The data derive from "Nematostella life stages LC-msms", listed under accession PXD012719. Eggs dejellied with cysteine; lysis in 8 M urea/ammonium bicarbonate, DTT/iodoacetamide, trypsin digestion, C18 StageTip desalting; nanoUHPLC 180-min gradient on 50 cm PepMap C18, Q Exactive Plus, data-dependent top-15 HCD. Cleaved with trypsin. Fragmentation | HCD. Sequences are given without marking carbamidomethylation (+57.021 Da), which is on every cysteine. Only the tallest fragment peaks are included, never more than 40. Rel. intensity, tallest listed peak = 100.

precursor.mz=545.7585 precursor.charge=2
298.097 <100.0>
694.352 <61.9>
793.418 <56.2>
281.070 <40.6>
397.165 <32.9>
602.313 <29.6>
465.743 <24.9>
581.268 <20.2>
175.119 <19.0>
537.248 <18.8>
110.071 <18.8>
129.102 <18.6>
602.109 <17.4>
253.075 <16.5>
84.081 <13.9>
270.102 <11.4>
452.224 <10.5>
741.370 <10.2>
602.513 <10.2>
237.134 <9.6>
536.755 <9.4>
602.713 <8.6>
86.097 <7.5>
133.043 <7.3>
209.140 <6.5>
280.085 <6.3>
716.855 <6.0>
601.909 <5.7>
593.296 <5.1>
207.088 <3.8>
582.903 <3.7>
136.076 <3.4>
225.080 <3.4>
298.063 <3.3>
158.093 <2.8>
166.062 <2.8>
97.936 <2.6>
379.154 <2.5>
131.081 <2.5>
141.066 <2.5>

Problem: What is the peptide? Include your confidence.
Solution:
#1 CHVIENYR, probability 99%

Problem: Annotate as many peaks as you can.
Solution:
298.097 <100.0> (b2)
694.352 <61.9> (y5)
793.418 <56.2> (y6)
281.070 <40.6> (?)
397.165 <32.9> (b3)
602.313 <29.6> (?)
465.743 <24.9> (y7^2)
581.268 <20.2> (y4)
175.119 <19.0> (y1)
537.248 <18.8> (precursor-NH3^2)
110.071 <18.8> (imm. H)
129.102 <18.6> (?)
602.109 <17.4> (?)
253.075 <16.5> (?)
84.081 <13.9> (?)
270.102 <11.4> (a2)
452.224 <10.5> (y3)
741.370 <10.2> (?)
602.513 <10.2> (?)
237.134 <9.6> (internal HV)
536.755 <9.4> (precursor-H2O^2)
602.713 <8.6> (?)
86.097 <7.5> (imm. L/I)
133.043 <7.3> (a1)
209.140 <6.5> (internal HV-CO)
280.085 <6.3> (b2-H2O)
716.855 <6.0> (?)
601.909 <5.7> (?)
593.296 <5.1> (?)
207.088 <3.8> (?)
582.903 <3.7> (?)
136.076 <3.4> (imm. Y)
225.080 <3.4> (?)
298.063 <3.3> (?)
158.093 <2.8> (y1-NH3)
166.062 <2.8> (?)
97.936 <2.6> (?)
379.154 <2.5> (b3-H2O)
131.081 <2.5> (?)
141.066 <2.5> (?)